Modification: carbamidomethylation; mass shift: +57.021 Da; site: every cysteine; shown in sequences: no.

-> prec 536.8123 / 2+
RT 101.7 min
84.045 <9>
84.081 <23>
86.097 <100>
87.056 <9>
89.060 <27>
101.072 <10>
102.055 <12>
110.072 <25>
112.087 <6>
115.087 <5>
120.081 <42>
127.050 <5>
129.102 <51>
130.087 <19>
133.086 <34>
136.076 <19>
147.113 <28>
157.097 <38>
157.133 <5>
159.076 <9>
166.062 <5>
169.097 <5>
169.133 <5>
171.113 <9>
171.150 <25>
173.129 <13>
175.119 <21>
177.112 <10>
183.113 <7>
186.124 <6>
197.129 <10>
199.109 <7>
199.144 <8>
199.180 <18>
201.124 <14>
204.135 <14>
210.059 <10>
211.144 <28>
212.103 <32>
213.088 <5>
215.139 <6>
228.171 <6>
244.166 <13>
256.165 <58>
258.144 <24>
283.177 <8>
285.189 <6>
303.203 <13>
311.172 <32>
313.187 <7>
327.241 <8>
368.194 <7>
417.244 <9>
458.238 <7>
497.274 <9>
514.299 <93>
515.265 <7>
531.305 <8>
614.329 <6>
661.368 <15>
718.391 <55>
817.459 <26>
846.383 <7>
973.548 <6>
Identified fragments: 147.113: y1 | 204.135: y2 | 303.203: y3 | 417.244: y4 | 514.299: y5 | 661.368: y6 | 718.391: y7 | 817.459: y8 | 973.548: y10 | 157.097: b2 | 256.165: b3 | 130.087: y1-17 | 186.124: y2-18 | 497.274: y5-17 | 129.102: a2 | 228.171: a3 | 171.150: internal VV-28 | 199.144: internal VV | 212.103: internal PN | 311.172: internal PNV | 313.187: internal GVVG | 368.194: internal PNVG | 458.238: internal FPNV | 84.081: imm(K-17) | 87.056: imm(N) | 120.081: imm(F)
Leading candidate: VGVVGFPNVGK (99%)
Modified residues: none | Calculated mass: 1071.6077 Da | Error: +2.2 ppm | Explained intensity: 55% | Bond coverage: 10 of 10 | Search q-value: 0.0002 | From protein: Guanine nucleotide-binding protein-like 3 homolog (nst-1, Q21086) | Observed mass: 1071.610 Da | Order not shown by the fragments: none

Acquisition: Species in the dataset: Caenorhabditis elegans and Homo sapiens. Cleaved with trypsin. For these measurements the instrument was Q Exactive HF and fragmentation was done by HCD.